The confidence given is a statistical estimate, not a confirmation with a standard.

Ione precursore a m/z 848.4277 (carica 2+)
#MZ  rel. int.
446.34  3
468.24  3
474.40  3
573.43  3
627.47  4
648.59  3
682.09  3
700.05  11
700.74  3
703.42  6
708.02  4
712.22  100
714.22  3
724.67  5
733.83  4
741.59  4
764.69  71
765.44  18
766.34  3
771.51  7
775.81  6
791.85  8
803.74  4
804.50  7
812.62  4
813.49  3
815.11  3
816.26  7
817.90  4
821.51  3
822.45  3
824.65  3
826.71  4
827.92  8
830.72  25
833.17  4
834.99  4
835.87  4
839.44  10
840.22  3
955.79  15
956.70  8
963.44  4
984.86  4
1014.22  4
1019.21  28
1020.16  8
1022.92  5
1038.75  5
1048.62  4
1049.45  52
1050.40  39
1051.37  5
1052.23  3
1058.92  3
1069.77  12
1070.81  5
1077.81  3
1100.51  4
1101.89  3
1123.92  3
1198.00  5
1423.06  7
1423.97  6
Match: IC[Carbamidomethyl]PQGANPSPTVALDR
Est. probability: 99%
Modifications: carbamidomethylation on C2
Calculated monoisotopic mass: 1694.8410 Da
Precursor error: -0.1 ppm
Share of listed intensity explained: 31%
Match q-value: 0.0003
Order not shown by the fragments: I1-C2, P3-A6, P8-S9, P10-T11, A13-R16
Matched peaks: 474.40 y4 | 573.43 y5 | 771.51 y7 | 955.79 y9 | 1069.77 y10 | 1423.06 y14 | 712.22 y14^2 | 627.47 b6 | 741.59 b7 | 821.51 b8-17 | 839.44 parent-18^2 | 956.70 y9+i | 1070.81 y10+i | 1423.97 y14+i

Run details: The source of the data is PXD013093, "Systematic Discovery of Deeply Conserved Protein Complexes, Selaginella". The sample originates from Selaginella moellendorffii. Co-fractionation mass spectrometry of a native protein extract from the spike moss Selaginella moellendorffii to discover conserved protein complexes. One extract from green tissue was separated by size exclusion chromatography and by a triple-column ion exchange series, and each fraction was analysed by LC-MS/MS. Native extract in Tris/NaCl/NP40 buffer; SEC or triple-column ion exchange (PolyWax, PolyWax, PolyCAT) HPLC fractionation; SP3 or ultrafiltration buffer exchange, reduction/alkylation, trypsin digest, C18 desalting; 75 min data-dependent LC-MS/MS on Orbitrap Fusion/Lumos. Recorded for this sample: run type: fraction series; material: green tissue; extract: native protein extract, size exclusion chromatography; fraction: SEC fraction 30. Protease used: trypsin. The mass spectrometer used for acquisition was Orbitrap Fusion Lumos. Fragment m/z values are accurate only to about 0.5.